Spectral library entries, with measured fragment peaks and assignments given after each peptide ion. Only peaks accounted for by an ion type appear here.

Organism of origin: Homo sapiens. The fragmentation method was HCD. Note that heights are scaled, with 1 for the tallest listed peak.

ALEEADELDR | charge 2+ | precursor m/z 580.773
157.133 0.849 a2
158.092 0.028 y1-NH3
175.119 0.206 y1
185.128 0.531 b2
215.139 0.054 int LE-CO
231.096 0.035 int EE-CO
241.080 0.042 int EE-H2O
243.134 0.049 int LE
245.077 0.029 int DE
259.091 0.050 int EE
290.146 0.123 y2
403.228 0.244 y3
514.264 0.038 y4-H2O
532.271 0.269 y4
647.298 0.471 y5
718.332 0.597 y6
829.364 0.141 y7-H2O
847.377 0.688 y7
958.415 0.242 y8-H2O
976.415 1.000 y8
Confidence: confident